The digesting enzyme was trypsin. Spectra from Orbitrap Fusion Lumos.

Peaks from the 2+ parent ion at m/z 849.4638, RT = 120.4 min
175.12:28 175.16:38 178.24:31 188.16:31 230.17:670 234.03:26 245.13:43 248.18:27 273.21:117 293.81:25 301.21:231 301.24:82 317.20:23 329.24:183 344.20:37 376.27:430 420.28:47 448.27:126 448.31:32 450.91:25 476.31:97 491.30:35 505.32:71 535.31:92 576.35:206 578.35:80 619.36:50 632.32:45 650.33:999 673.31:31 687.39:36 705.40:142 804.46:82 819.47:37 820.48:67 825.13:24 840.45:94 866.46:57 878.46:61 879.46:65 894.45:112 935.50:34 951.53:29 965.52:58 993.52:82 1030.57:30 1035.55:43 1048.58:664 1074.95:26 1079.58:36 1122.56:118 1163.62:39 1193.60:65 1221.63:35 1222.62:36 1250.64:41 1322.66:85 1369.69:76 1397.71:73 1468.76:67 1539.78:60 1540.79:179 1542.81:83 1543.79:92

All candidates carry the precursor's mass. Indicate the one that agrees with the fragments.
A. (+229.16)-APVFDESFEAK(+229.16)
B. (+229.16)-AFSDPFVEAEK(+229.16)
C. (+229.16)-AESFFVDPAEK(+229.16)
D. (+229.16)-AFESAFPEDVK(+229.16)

Candidate B.

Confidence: 99%
Peaks accounted for: 230.17 [intact tag]; 245.13 [int(PF)]; 273.21 [a1+]; 301.21 [b1+]; 344.20 [int(PFV)]; 376.27 [y1+]; 420.28 [a2+]; 448.27 [b2+]; 505.32 [y2+]; 535.31 [b3+]; 576.35 [y3+]; 632.32 [b4-H2O+]; 650.33 [b4+]; 673.31 [int(PFVEAE)]; 687.39 [y4-H2O+]; 705.40 [y4+]; 804.46 [y5+]; 840.45 [prec-H2O++]; 866.46 [a6+]; 894.45 [b6+]; 951.53 [y6+]; 965.52 [a7+]; 993.52 [b7+]; 1030.57 [y7-H2O+]; 1048.58 [y7+]; 1122.56 [b8+]; 1163.62 [y8+]; 1193.60 [b9+]; 1250.64 [y9+]; 1397.71 [y10+]
Likely also present: (+229.16)-VFWTDTVQDK(+229.16) (2+), giving 476.31 [b2+]; 491.30 [y2+]; 619.36 [y3+]; 819.47 [y5+]; 878.46 [b5+]; 1035.55 [y7+]; 1221.63 [y8+]